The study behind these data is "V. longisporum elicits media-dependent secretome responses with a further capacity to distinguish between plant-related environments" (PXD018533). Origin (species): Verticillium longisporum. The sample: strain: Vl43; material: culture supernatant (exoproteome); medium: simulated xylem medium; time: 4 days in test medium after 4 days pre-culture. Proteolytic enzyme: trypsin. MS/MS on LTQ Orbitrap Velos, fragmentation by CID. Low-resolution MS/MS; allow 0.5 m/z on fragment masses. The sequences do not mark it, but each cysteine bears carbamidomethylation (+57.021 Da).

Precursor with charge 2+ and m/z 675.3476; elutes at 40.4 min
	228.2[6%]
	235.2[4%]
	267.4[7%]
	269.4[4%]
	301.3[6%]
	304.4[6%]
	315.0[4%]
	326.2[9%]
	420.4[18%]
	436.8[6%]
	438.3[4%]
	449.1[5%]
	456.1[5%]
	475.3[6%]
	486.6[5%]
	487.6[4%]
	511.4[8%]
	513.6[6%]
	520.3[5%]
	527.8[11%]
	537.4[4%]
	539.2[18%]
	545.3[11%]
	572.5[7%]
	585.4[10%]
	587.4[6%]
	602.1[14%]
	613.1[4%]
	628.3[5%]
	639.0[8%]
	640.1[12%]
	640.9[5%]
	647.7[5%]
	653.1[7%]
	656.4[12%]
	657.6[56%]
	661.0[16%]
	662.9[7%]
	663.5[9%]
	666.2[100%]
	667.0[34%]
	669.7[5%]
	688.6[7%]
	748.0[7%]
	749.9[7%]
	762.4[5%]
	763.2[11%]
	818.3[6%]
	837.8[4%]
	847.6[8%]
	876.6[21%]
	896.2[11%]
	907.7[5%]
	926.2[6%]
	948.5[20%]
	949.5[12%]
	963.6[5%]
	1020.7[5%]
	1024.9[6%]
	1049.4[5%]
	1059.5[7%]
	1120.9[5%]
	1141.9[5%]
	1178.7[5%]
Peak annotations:
456.1	b4-H2O
585.4	b6-NH3
602.1	b6
666.2	precursor-H2O 2+
818.3	b8-H2O
876.6	y10
1049.4	b11
Suggested sequence: QTMLGAFSGGVGPK (probable, 90%)
PTMs: none | Molecular formula: C59H96N16O18S | Calculated mass: 1348.6809 Da | Explained intensity: 24% | Neutral mass: 1348.681 Da | Residues the ladder does not order: Q1-L4, G5-A6, F7-V11, G12-K14